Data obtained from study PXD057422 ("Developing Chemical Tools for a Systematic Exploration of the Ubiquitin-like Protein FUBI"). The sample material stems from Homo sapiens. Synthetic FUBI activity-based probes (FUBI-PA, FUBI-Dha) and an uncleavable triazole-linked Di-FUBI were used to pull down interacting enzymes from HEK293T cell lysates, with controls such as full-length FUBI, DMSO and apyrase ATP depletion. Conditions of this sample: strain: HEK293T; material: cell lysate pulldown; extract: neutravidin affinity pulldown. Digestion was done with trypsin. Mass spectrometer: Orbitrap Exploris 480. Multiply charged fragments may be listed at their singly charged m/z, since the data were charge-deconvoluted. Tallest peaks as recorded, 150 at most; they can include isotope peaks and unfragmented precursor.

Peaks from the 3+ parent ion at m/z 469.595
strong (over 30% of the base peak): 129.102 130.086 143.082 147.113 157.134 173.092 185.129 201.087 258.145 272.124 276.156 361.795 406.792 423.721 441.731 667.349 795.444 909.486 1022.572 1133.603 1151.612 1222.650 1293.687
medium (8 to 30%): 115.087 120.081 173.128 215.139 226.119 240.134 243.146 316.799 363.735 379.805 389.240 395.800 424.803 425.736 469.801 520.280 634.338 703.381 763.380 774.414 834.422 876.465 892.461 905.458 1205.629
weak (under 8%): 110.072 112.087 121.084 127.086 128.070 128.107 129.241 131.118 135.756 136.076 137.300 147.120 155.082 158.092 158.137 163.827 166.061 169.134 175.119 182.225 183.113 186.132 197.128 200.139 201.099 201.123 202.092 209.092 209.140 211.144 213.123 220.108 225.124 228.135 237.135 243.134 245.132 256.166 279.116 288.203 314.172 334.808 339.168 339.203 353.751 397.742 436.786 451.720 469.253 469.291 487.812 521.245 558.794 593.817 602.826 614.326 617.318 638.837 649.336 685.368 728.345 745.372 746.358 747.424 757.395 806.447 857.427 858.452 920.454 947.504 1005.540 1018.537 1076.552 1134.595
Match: LAAELNKFMLEK
Confidence: very strong
Modifications: none | Molecular formula: C64H107N15O18S | Intensity explained: 66% | Species: Homo sapiens | Measured neutral mass: 1405.763 Da | Residues the ladder does not order: none
Assignments: 157.13 (a(2)), 909.49 (y(7)), 1022.57 (y(8)), 1293.69 (y(11)), 1222.65 (y(10)), 129.10 (y(1)-H2O), 147.11 (y(1)), 667.35 (y(5)), 185.13 (b(2)), 143.08 (internal AA), 201.09 (internal AE), 130.09 (y(1)-NH3), 1151.61 (y(9)), 1133.60 (y(9)-H2O), 258.15 (y(2)-H2O), 276.16 (y(2)), 272.12 (internal AAE), 795.44 (y(6)), 173.09 (internal AE-CO), 520.28 (y(4)), 115.09 (internal AA-CO), 389.24 (y(3)), 120.08 (imm F), 215.14 (internal EL-CO), 892.46 (y(7)-NH3), 1205.63 (y(10)-NH3), 243.15 (internal NK), 649.34 (y(5)-H2O), 1005.54 (y(8)-NH3), 1018.54 (b(9)), 243.13 (internal EL), 314.17 (internal AEL), 158.14 (a(2) isotope), 228.14 (internal LN), 638.84 (y(11)-NH3 2+), 256.17 (b(3)), 279.12 (internal FM), 521.25 (internal FMLE), 602.83 (y(10)-H2O 2+), 200.14 (internal LN-CO), 225.12 (internal EL-H2O), 186.13 (b(2) isotope), 202.09 (internal AE isotope), 245.13 (internal ML), 121.08 (imm F isotope)